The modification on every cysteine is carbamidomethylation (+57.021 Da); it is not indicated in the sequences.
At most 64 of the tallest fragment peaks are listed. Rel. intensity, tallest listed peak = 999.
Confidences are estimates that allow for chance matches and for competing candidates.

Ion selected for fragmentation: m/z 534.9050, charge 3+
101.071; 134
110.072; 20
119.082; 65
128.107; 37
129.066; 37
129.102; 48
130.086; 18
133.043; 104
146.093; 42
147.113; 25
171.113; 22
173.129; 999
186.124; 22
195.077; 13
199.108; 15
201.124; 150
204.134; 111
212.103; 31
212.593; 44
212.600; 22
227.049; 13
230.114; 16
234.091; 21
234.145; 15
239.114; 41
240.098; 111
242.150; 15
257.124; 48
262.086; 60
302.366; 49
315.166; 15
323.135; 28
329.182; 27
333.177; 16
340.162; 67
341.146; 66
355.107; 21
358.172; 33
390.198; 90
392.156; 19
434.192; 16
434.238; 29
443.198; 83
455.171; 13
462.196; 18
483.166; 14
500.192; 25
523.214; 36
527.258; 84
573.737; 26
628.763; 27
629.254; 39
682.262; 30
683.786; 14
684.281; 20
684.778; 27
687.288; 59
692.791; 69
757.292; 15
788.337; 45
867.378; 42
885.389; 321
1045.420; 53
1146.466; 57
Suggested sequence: SIQQTCPTCHGEGK, probability 0.99
Mods: only the fixed ones
Formula: C63H103N21O24S2
Calculated monoisotopic mass: 1601.6926 Da
Precursor mass error: +0.3 ppm
Bond coverage: 12 of 13
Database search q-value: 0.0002
Source protein: Chaperone protein DnaJ (dnaJ, P50025)
Organism: Legionella pneumophila
Neutral mass: 1601.693 Da
Peptide ends: one end was not made by the enzyme
Residues the ladder does not order: S1-I2
Explained peaks: {"Imm-Q": 101.071, "Imm-H": 110.072, "y1-H2O": 129.102, "y1-NH3": 130.086, "Imm-C(cam)": 133.043, "y1": 147.113, "int. PT-CO": 171.113, "a2": 173.129, "y2-H2O": 186.124, "int. PT": 199.108, "b2": 201.124, "y2": 204.134, "int. QT-H2O": 212.103, "int. QT": 230.114, "int. TC-CO": 234.091, "int. IQ": 242.150, "int. QQ": 257.124, "int. TC": 262.086, "y3-H2O": 315.166, "b3": 329.182, "y3": 333.177, "int. QQT-H2O": 340.162, "int. QQT": 358.172, "y4": 390.198, "y8-H2O^2": 434.192, "y8^2": 443.198, "y9^2": 523.214, "y5": 527.258, "y10^2": 573.737, "y11-H2O^2": 628.763, "y11-NH3^2": 629.254, "int. PTCHGE": 682.262, "y6": 687.288, "y12-H2O^2": 692.791, "y7": 788.337, "y8-H2O": 867.378, "y8": 885.389, "y9": 1045.420, "y10": 1146.466}

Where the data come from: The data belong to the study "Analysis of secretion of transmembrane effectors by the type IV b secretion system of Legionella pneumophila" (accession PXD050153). Organism: Legionella pneumophila. The peptides result from digestion with trypsin. Spectra from Q Exactive, fragmentation method HCD.